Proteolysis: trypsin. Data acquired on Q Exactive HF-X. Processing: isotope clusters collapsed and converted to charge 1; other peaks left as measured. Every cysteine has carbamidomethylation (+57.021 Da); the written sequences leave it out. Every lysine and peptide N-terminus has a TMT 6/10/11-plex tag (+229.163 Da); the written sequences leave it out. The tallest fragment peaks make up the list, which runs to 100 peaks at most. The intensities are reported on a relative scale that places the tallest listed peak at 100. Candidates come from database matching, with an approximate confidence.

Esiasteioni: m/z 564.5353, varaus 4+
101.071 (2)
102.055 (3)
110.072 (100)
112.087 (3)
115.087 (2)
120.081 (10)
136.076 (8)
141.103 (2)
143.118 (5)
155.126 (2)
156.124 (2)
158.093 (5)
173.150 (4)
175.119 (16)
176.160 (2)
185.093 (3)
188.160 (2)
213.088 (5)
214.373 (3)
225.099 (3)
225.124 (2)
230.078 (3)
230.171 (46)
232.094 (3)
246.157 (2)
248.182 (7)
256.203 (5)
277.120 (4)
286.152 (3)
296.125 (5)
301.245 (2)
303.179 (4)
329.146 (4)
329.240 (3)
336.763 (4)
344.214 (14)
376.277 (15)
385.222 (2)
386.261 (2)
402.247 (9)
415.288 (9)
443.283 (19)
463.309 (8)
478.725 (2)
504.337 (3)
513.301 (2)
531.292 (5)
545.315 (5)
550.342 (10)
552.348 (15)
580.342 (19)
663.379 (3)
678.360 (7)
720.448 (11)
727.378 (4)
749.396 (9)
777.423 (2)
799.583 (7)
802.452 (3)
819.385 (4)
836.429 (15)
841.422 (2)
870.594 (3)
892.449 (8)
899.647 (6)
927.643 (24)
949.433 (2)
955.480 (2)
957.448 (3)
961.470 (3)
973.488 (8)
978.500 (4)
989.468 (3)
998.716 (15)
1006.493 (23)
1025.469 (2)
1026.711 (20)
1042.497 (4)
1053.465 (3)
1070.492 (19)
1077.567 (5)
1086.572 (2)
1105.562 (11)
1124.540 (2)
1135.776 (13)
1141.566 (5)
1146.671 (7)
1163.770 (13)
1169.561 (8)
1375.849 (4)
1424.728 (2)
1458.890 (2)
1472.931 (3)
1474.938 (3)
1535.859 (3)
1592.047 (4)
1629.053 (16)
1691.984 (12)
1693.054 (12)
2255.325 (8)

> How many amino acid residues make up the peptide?
18 residues long.

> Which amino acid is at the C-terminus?
It is arginine (R).

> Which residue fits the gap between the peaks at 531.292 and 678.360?
Gap 147.068: phenylalanine (F), residue mass 147.068.

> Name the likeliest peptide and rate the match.
NVHM[Oxidation]NDNVLHSAFEVGAR
Match probability: 99%
Other possibilities: nothing close

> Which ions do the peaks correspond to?
y1: 175.119
y2: 246.157
y3: 303.179
y4: 402.247
y5: 531.292
y6: 678.360
y7: 749.396
y8: 836.429
y9: 973.488
y10: 1086.572
b1: 344.214
b2: 443.283
b3: 580.342
b4: 727.378
b5: 841.422
b6 2+: 478.725
b7: 1070.492
b8: 1169.561
y1-NH3: 158.093
y3-NH3: 286.152
y4-NH3: 385.222
y9-H2O: 955.480
b4-CH4SO: 663.379
b5-CH4SO: 777.423
b6-CH4SO: 892.449
b7-CH4SO: 1006.493
b7-NH3: 1053.465
b8-CH4SO: 1105.562
a2: 415.288
a3: 552.348
a7: 1042.497
a8: 1141.566
int(HS): 225.099
int(ND): 230.078
int(FE): 277.120
int(DNV): 329.146
immonium E: 102.055
immonium H: 110.072
immonium R-NH3: 112.087
immonium F: 120.081
cleaved tag: 230.171

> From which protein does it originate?
GDP-L-fucose synthase (GFUS, Q13630), residues 90 to 107.

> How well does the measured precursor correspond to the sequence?
Compared with the calculated m/z (564.5352), the error amounts to +0.2 ppm.

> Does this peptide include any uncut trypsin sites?
The peptide contains none.

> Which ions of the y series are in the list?
y1, y2, y3, y4, y5, y6, y7, y8, y9 and y10.